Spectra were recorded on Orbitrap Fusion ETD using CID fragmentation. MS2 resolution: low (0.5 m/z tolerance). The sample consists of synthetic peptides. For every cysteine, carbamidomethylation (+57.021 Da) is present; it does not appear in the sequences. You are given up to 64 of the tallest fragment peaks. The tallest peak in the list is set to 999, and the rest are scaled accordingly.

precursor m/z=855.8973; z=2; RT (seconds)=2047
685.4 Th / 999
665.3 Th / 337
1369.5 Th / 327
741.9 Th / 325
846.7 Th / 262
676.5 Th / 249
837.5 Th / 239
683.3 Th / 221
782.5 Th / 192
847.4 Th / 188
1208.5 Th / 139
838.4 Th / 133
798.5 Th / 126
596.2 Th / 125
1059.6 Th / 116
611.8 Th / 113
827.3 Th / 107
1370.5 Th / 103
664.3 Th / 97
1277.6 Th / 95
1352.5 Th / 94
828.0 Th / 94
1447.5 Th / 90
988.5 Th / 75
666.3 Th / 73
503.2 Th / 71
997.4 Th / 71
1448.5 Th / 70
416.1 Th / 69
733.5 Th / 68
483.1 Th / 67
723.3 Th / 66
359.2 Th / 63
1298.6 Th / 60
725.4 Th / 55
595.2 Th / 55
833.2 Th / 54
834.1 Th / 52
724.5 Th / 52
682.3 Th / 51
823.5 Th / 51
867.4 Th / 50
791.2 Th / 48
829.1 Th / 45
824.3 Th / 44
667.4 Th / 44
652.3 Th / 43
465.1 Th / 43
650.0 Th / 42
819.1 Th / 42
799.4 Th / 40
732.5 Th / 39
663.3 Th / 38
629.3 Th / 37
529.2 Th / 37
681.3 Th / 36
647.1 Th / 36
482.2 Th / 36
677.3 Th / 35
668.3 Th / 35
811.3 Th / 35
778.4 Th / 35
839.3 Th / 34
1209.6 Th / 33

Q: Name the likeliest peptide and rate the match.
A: DILPFQHHGYSGPNE
Estimated confidence: 99%
Alternatives: -

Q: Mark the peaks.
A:
* 359.2 = y(3)
* 416.1 = y(4)
* 503.2 = y(5)
* 666.3 = y(6)
* 685.4 = y(12)^2+
* 723.3 = y(7)
* 741.9 = y(13)^2+
* 782.5 = b(14)^2+
* 798.5 = y(14)^2+
* 823.5 = a(7)
* 846.7 = precursor-H2O^2+
* 988.5 = b(8)
* 997.4 = y(9)
* 1208.5 = b(10)
* 1209.6 = b(10) isotope
* 1277.6 = b(11)-H2O
* 1352.5 = b(12) or y(12)-NH3
* 1369.5 = y(12)
* 1370.5 = y(12) isotope

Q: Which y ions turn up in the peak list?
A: y3, y4, y5, y6, y7, y9, y12, y13 and y14.

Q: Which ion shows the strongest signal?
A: m/z 685.4 is identified as y(12)^2+, representing the last 12 residues (PFQHHGYSGPNE), charge 2+.

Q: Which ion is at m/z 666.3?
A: The signal at m/z 666.3 is annotated y(6): the last 6 residues (YSGPNE), charge 1+.